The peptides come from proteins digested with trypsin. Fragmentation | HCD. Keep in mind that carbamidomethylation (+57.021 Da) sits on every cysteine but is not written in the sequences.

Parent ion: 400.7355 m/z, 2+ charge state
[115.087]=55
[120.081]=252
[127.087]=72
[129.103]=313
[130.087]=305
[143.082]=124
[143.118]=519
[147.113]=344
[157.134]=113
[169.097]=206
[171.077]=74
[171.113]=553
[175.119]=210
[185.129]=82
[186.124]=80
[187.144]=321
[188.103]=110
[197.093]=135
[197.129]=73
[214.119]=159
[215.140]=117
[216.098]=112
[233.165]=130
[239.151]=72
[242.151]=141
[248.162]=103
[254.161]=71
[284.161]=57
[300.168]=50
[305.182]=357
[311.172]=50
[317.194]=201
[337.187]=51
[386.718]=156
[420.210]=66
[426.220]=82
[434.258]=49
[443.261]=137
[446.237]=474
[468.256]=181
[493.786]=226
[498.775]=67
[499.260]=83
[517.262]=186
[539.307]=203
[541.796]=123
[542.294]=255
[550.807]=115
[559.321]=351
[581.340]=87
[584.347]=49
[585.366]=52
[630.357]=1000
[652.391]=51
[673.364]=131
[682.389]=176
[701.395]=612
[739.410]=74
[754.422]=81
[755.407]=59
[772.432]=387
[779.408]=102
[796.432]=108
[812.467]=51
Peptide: VAALEAAR
Estimated confidence: confident
Modifications: none; Formula: C34H61N11O11; Calculated mass: 799.4552 Da; Precursor mass error: +1.6 ppm; Explained intensity: 38%; Bonds covered: 6 of 7; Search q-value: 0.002; Protein match: Fructose-bisphosphate aldolase (FBA1, Q9URB4); Specificity: one end was not made by the enzyme
Explained peaks: y6 at 630.357, y7 at 701.395, b2 at 171.113, a2 at 143.118, y4 at 446.237, y5 at 559.321, y5-NH3 at 542.294, y1 at 175.119, y3 at 317.194, b3 at 242.151, y3-NH3 at 300.168